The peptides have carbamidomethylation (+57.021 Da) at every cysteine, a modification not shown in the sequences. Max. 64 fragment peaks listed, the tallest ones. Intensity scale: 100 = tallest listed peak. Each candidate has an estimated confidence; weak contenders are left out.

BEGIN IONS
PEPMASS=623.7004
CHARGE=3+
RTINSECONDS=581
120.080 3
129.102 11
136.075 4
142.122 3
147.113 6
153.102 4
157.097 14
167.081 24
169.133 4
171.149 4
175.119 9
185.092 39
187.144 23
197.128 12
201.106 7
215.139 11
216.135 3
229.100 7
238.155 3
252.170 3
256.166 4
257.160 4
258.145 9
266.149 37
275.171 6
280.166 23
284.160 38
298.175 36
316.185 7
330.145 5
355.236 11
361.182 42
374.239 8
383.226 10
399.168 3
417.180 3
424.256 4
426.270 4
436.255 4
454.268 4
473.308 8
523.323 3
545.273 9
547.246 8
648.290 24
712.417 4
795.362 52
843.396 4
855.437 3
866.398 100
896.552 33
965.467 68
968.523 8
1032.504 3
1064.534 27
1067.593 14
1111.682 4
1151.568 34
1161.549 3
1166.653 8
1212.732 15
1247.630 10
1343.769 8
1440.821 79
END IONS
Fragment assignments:
* 147.113 = y1
* 275.171 = y2
* 374.239 = y3
* 473.308 = y4
* 896.552 = y8
* 1111.682 = y10
* 1212.732 = y11
* 1343.769 = y12
* 1440.821 = y13
* 215.139 = b2
* 316.185 = b3
* 129.102 = y1-H2O
* 257.160 = y2-H2O
* 258.145 = y2-NH3
* 197.128 = b2-H2O
* 298.175 = b3-H2O
* 187.144 = a2
* 330.145 = int. PMT
* 417.180 = int. PMTS
* 424.256 = int. PNVI
* 426.270 = int. NVIV
* 523.323 = int. PNVIV
* 545.273 = int. PMTSK
Putative peptide: ITTIPMTSKPNVIVVQK
Reliability: firm, 99%
Modified residues: none
Intensity explained: 31%
Backbone bonds with an ion: 11 of 16
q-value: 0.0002
Order not shown by the fragments: I1-T2, S8-K9, P10-I13

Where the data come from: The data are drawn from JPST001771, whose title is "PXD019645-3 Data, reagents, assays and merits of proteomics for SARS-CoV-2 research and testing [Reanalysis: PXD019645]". Proteolysis was carried out with trypsin. The experiment used Orbitrap Fusion Lumos as its mass spectrometer.